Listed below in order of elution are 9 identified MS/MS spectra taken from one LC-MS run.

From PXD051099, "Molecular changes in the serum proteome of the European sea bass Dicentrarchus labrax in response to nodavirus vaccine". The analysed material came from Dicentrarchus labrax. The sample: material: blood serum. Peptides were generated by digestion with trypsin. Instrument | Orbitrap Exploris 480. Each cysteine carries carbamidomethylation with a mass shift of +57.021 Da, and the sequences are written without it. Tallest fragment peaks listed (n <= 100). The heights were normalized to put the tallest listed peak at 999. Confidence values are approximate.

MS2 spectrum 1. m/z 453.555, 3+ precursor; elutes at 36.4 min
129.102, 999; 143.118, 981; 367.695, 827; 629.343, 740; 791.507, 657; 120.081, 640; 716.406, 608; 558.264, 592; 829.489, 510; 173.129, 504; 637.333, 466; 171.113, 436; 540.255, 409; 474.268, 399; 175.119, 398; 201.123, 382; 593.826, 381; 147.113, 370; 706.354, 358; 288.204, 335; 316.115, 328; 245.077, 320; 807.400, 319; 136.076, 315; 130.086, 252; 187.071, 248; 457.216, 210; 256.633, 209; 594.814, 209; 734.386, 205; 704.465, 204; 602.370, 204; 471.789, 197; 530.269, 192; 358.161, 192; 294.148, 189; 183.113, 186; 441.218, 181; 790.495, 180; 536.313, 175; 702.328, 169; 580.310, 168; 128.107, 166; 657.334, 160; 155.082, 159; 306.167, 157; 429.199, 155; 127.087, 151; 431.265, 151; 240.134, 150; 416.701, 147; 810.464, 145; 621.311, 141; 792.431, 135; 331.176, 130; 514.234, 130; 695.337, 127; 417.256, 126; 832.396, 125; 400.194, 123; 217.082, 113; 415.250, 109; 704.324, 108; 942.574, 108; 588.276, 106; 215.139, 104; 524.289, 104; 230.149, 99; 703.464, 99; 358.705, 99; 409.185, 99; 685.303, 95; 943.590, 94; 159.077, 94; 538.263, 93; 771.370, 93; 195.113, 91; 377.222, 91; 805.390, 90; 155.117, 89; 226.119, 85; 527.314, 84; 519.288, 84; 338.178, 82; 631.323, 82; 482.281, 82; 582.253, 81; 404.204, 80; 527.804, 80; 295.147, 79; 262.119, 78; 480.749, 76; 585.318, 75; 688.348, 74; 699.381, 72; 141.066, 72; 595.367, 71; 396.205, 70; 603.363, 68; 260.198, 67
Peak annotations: 147.113 -> y1 +K | 294.148 -> y2 +M(ox) | 441.218 -> y3 +F | 702.328 -> y5 +NF | 400.194 -> b3 +RQD | 457.216 -> b4 +G | 558.264 -> b5 +T | 657.334 -> b6 +V | 771.370 -> b7 +N | 129.102 -> y1-H2O | 130.086 -> y1-NH3 | 230.149 -> y2-CH4SO | 524.289 -> y4-CH4SO | 685.303 -> y5-NH3 | 540.255 -> b5-H2O | 530.269 -> a5 | 120.081 -> Imm-F
Best hit: RQDGTVNFFM(ox)K - confident
Probably mixed in: VADELLNKGEIR [z=3] - 171.113 -> b2 | 175.119 -> y1 | 288.204 -> y2 | 474.268 -> y4 | 716.406 -> y6 | 829.489 -> y7 | 942.574 -> y8

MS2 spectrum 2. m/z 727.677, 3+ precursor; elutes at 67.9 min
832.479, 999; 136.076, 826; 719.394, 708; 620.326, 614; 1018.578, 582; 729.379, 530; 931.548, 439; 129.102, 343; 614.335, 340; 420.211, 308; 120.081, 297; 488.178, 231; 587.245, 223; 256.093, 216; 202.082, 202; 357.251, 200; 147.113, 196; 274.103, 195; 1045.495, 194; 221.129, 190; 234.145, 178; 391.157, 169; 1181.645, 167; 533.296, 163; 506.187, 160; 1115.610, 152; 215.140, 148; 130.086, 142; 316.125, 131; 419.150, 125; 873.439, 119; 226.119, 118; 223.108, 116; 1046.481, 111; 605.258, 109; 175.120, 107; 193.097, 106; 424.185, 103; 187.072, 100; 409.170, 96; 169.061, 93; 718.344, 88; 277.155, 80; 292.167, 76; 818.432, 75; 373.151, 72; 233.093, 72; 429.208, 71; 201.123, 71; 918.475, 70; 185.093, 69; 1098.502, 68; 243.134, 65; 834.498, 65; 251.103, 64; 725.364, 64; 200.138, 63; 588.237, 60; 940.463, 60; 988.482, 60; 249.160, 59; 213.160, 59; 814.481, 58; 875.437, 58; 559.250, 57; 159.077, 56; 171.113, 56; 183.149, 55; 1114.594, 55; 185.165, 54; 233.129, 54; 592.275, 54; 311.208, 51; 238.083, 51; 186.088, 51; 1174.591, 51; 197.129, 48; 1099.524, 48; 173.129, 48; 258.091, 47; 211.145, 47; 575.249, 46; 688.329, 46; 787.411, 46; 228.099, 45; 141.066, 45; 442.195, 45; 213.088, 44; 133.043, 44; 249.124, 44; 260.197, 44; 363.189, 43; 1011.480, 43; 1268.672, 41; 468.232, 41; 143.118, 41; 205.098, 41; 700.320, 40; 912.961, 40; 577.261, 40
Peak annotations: 147.113 -> y1 +K | 260.197 -> y2 +L | 357.251 -> y3 +P | 614.335 -> y5 +PC | 873.439 -> y7 +MQ | 1045.495 -> y9 +GD | 202.082 -> b2 +SN | 316.125 -> b3 +N | 429.208 -> b4 +L | 592.275 -> b5 +Y | 129.102 -> y1-H2O | 130.086 -> y1-NH3 | 725.364 -> y6-NH3 | 363.189 -> y6-NH3(2+) | 575.249 -> b5-NH3 | 688.329 -> b6-NH3 | 787.411 -> b7-NH3 | 468.232 -> int(PCPL) | 133.043 -> Imm-C(cam) | 136.076 -> Imm-Y
Best hit: SNNLYLVANM(ox)GDMQPCPLK - confident
Probably mixed in: EGSYSVIVSIGESK [z=2] - 187.072 -> b2 | 234.145 -> y2 | 274.103 -> b3 | 420.211 -> y4 | 533.296 -> y5 | 620.326 -> y6 | 719.394 -> y7 | 832.479 -> y8 | 931.548 -> y9 | 1018.578 -> y10 | 1181.645 -> y11 | 1268.672 -> y12

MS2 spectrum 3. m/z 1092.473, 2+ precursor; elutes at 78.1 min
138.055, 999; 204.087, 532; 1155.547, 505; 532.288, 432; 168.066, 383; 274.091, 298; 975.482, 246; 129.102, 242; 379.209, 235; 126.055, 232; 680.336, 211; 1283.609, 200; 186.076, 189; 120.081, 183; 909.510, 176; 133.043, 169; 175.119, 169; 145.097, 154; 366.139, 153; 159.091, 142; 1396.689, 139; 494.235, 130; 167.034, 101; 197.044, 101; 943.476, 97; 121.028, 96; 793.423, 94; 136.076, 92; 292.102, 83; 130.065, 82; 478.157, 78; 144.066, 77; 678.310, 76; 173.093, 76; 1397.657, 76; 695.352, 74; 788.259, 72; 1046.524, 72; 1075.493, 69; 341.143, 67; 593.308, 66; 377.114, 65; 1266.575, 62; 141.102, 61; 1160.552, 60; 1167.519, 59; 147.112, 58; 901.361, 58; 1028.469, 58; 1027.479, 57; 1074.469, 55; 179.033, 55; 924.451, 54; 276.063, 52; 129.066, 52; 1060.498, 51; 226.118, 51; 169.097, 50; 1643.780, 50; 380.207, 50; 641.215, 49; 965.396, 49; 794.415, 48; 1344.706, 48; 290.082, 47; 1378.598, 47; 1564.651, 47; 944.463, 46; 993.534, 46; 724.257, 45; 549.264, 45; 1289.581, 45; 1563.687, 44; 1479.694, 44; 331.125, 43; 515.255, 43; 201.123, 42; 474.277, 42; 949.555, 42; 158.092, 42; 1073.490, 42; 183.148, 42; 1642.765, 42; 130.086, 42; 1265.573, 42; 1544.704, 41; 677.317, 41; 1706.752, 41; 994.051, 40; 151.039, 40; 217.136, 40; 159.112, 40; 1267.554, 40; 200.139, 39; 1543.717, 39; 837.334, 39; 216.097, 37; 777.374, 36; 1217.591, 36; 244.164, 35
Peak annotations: 175.119 -> y1 +R | 532.288 -> y4 +PPY | 695.352 -> y5 +Y | 943.476 -> y7 +TF | 1155.547 -> y9 +PD | 1283.609 -> y10 +Q | 1396.689 -> y11 +I | 1543.717 -> y12 +M(ox) | 331.125 -> b3 +DSQ | 478.157 -> b4 +M(ox) | 641.215 -> b5 +Y | 788.259 -> b6 +M(ox) | 158.092 -> y1-NH3 | 515.255 -> y4-NH3 | 1266.575 -> y10-NH3 | 724.257 -> b6-CH4SO | 341.143 -> int(QPD) | 120.081 -> Imm-F | 136.076 -> Imm-Y
Best hit: DSQM(ox)YM(ox)IQPDTFYPPYR - confident

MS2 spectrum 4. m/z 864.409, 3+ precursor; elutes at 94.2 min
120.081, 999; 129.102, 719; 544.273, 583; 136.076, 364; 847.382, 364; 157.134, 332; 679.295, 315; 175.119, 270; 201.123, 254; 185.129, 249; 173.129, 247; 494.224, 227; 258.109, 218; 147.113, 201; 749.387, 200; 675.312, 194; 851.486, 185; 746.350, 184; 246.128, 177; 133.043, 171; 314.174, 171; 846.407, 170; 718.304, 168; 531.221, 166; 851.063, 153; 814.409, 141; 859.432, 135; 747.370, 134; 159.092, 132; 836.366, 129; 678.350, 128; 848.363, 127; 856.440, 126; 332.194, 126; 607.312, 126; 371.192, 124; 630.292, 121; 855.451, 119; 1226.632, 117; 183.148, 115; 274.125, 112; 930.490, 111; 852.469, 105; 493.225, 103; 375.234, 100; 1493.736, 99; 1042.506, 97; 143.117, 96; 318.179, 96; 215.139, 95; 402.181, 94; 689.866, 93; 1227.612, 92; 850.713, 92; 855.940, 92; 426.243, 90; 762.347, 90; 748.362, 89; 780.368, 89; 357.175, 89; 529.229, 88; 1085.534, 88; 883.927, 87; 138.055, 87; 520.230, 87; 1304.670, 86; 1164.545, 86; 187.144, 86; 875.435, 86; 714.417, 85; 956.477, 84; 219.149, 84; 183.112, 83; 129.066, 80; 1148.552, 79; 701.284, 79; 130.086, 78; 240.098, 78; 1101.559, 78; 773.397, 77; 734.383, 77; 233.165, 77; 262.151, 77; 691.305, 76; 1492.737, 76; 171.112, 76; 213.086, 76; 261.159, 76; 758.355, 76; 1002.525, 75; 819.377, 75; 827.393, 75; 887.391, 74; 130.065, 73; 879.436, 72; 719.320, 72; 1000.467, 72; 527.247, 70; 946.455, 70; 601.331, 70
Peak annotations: 147.113 -> y1 +K | 318.179 -> y3 +NG | 544.273 -> y5 +PE | 675.312 -> y6 +M | 746.350 -> y7 +A | 859.432 -> y8 +L | 930.490 -> y9 +A | 1164.545 -> y11 +SM(ox) | 1492.737 -> y14 +NTL | 185.129 -> b2 +AI | 314.174 -> b3 +E | 879.436 -> b8 | 129.102 -> y1-H2O | 130.086 -> y1-NH3 | 527.247 -> y5-NH3 | 819.377 -> y15-H2O(2+) | 157.134 -> a2 | 136.076 -> Imm-Y | 1493.736 -> y14 isotope
Best hit: AIEIGMYTGYNTLSM(ox)ALAMPENGK - fairly confident

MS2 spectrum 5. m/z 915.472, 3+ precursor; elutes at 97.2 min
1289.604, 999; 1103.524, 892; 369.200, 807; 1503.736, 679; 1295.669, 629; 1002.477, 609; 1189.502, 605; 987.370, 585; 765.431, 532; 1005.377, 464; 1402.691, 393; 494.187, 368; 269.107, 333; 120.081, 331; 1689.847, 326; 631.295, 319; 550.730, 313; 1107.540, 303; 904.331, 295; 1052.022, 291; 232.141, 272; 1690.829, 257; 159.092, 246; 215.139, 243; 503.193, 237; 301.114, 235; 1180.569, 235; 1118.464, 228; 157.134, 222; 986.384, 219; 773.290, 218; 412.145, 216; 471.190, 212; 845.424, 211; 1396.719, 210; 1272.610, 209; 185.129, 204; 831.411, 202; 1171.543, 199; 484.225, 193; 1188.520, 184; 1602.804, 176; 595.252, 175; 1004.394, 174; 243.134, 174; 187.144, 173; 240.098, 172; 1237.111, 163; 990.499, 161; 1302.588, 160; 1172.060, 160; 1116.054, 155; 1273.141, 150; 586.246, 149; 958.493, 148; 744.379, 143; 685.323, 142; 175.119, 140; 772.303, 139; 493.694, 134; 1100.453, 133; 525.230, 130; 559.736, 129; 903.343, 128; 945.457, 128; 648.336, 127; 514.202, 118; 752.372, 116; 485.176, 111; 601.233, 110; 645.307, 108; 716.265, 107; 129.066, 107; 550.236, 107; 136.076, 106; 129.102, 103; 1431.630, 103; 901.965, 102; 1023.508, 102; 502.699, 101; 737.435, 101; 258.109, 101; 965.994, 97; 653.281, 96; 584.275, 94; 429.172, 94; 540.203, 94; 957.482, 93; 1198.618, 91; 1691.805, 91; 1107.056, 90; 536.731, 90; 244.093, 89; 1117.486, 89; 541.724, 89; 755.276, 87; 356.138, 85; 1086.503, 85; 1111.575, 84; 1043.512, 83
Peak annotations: 175.119 -> y1 +R | 1111.575 -> y9 | 1198.618 -> y10 +S | 1295.669 -> y11 +P | 648.336 -> y11(2+) | 1396.719 -> y12 +T | 990.499 -> y17(2+) | 765.431 -> b6 | 958.493 -> y17-CH4SO(2+) | 737.435 -> a6 | 120.081 -> Imm-F | 136.076 -> Imm-Y
Best hit: KVNFYIPPM(ox)EITPSDMTYLILSR - fairly confident

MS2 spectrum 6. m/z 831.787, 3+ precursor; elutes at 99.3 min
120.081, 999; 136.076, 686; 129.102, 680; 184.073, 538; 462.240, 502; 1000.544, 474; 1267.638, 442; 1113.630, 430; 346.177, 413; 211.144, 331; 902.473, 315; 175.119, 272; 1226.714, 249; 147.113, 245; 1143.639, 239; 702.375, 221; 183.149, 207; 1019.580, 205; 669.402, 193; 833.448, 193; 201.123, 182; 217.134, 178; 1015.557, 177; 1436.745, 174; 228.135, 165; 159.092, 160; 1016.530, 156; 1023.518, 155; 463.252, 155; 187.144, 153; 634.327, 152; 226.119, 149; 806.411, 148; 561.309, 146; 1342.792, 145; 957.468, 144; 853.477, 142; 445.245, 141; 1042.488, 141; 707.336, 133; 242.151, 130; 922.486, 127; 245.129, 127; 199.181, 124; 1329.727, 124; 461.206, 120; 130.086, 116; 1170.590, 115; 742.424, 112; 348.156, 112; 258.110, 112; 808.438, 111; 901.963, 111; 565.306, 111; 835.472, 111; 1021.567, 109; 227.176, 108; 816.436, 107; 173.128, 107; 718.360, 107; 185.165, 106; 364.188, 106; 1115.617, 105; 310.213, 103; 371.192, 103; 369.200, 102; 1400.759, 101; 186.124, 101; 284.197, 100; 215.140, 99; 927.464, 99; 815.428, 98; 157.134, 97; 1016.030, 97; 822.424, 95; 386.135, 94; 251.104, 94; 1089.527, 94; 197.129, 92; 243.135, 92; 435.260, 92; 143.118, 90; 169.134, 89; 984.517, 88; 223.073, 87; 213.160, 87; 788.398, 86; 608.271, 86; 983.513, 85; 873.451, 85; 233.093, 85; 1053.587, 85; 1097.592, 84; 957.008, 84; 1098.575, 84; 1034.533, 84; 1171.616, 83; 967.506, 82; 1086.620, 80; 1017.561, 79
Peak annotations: 147.113 -> y1 +K | 462.240 -> y4 +PSM | 561.309 -> y5 +V | 1023.518 -> y9 | 1170.590 -> y10 +F | 1267.638 -> y11 +P | 634.327 -> y11(2+) | 669.402 -> b6 | 853.477 -> b8 +PS | 1000.544 -> b9 +F | 1113.630 -> b10 +I | 1226.714 -> b11 +I | 129.102 -> y1-H2O | 130.086 -> y1-NH3 | 348.156 -> y3-NH3 | 835.472 -> b8-H2O | 983.513 -> b9-NH3 | 346.177 -> int(PFT) | 445.245 -> int(LPSF) | 461.206 -> int(PFTD) | 608.271 -> int(PFTDF) | 707.336 -> int(PFTDFV) | 120.081 -> Imm-F | 984.517 -> b9-NH3 isotope
Best hit: KAELNLPSFIIPFTDFVVPSMK - confident

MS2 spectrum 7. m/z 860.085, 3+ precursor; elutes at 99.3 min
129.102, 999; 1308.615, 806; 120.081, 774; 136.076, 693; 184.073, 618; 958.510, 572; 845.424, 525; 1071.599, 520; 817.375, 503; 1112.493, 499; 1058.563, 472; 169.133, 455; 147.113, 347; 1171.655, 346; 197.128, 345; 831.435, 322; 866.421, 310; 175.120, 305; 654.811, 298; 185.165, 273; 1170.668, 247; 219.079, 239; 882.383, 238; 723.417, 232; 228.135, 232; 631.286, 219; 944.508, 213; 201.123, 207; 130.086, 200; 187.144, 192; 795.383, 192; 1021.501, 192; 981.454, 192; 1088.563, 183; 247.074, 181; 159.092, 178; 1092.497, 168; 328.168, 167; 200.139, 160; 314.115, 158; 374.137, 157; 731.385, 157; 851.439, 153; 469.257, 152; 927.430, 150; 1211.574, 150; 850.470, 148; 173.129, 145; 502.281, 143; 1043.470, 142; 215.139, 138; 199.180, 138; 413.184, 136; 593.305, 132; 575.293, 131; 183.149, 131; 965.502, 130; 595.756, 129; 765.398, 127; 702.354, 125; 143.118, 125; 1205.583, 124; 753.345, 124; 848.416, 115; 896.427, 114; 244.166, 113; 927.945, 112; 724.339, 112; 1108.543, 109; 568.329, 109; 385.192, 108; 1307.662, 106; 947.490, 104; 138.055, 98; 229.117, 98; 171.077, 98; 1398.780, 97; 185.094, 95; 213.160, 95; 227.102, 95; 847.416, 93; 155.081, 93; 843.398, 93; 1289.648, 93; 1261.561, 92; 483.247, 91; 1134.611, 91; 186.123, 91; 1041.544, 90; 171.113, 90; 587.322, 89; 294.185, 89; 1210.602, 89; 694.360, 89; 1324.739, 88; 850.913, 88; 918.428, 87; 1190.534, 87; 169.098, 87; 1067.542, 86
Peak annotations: 175.120 -> y1 +R | 247.074 -> b2 +DM | 702.354 -> b6 | 817.375 -> b7 +D | 1043.470 -> b9 +PE | 595.756 -> b10(2+) +M(ox) | 1261.561 -> b11 +A | 631.286 -> b11(2+) | 1108.543 -> y18-NH3(2+) | 896.427 -> b8-H2O | 850.913 -> b15-NH3(2+) | 219.079 -> a2 | 120.081 -> Imm-F | 136.076 -> Imm-Y
Best hit: DMVKDLDPEM(ox)AMVLINYVYFR - fairly confident

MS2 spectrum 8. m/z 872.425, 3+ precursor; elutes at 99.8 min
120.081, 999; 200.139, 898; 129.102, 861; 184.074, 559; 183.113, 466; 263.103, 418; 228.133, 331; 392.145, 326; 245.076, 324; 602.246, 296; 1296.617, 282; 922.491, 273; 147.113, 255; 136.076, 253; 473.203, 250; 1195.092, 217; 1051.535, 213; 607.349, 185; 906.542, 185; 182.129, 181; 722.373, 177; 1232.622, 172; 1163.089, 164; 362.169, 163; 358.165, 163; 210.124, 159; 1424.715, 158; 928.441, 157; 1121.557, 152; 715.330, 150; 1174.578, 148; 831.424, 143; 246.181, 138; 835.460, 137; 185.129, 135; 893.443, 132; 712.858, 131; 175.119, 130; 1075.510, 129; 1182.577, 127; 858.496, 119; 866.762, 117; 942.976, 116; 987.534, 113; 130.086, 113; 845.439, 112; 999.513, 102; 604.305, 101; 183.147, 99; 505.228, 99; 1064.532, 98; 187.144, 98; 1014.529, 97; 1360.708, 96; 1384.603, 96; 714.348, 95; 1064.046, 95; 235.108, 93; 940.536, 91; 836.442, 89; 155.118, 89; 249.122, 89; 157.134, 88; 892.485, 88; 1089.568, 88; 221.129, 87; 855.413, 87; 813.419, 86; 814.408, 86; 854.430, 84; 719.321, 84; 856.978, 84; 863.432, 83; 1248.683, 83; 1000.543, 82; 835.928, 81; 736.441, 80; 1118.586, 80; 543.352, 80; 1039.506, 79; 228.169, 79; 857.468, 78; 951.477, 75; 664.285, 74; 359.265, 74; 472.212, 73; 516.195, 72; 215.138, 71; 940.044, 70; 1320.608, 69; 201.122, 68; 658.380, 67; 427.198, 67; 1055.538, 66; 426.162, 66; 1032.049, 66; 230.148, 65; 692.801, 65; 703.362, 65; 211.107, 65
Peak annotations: 147.113 -> y1 +K | 246.181 -> y2 +V | 359.265 -> y3 +L | 607.349 -> y5 +TM(ox) | 722.373 -> y6 +D | 835.460 -> y7 +L | 922.491 -> y8 +S | 1051.535 -> y9 +E | 211.107 -> b2 +(pyro)-QV | 473.203 -> b4 +FD | 602.246 -> b5 +E | 715.330 -> b6 +L | 129.102 -> y1-H2O | 130.086 -> y1-NH3 | 228.169 -> y2-H2O | 543.352 -> y5-CH4SO | 658.380 -> y6-CH4SO | 858.496 -> y8-CH4SO | 987.534 -> y9-CH4SO | 183.113 -> a2 | 362.169 -> int(VFD) | 392.145 -> int(FDE) | 505.228 -> int(FDEL) | 120.081 -> Imm-F
Best hit: (pyro)-QVFDELVDFVKNM(ox)ESLDTM(ox)LVK - confident

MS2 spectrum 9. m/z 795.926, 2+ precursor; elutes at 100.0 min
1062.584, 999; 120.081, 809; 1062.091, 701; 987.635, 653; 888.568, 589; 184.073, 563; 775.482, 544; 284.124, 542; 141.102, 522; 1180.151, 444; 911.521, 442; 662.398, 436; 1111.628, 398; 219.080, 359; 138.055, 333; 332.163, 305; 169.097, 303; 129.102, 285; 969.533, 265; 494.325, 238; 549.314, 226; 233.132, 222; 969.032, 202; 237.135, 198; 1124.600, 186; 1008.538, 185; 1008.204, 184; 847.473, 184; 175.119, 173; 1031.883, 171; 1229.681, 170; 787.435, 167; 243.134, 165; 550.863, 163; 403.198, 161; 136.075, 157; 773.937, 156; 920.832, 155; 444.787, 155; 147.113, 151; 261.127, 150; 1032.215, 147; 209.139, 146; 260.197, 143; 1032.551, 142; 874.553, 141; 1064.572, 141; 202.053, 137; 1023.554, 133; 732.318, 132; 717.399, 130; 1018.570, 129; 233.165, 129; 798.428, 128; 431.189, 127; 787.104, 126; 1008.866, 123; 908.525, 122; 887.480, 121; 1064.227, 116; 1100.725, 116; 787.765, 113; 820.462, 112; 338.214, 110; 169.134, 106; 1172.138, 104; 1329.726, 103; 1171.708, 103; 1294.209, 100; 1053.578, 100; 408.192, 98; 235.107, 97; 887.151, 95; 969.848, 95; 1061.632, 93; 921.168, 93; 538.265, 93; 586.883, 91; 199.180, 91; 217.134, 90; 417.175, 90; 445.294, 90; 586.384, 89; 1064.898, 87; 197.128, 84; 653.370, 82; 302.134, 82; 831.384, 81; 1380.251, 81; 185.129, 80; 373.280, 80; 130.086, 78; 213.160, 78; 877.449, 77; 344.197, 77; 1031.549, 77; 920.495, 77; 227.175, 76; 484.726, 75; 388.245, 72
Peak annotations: 147.113 -> y1 +K | 260.197 -> y2 +L | 373.280 -> y3 +I | 908.525 -> y8 | 1023.554 -> y9 +D | 1124.600 -> y10 +T | 129.102 -> y1-H2O | 130.086 -> y1-NH3 | 197.128 -> a2 | 120.081 -> Imm-F
Best hit: (pyro)-QLLETDSGMFLILK - fairly confident